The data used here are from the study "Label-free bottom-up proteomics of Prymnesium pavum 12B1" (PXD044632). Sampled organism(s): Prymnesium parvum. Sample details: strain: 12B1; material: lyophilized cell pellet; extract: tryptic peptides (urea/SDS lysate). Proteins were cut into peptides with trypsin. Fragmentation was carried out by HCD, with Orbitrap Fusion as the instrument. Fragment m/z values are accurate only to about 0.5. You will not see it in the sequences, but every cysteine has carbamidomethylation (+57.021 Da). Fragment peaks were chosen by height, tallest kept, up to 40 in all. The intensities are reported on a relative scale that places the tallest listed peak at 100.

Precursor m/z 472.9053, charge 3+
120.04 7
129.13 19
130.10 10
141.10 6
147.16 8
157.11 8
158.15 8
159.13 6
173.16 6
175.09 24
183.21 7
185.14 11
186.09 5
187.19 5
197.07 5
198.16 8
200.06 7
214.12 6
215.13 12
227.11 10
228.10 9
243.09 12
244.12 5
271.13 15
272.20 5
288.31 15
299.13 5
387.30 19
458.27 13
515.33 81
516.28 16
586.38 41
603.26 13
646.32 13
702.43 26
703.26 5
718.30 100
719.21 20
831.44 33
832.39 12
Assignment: SREDDDLAGAVLR
Estimated probability: 99%
Next best: none
Mods: none
Theoretical neutral mass: 1415.7005 Da
Mass error: -4.5 ppm
Backbone bonds with an ion: 9 of 12
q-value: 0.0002
Protein match: NAD(P)-binding domain-containing protein (AB1Y20_008754, A0AB34IUB5)
Protein's organism: Prymnesium parvum
Measured neutral mass: 1415.694 Da
Order not shown by the fragments: S1-E3
Assignments:
ion	m/z
b6+	718.30
y5+	515.33
y6+	586.38
b7+	831.44
y1+	175.09
b6+ isotope	719.21
y3+	387.30
y5+ isotope	516.28
y2+	288.31
y2-NH3+	271.13
b5+	603.26
y4+	458.27
b7+ isotope	832.39
b2-NH3+	227.11
y1-NH3+	158.15
y1-H2O+	157.11
b3++	187.19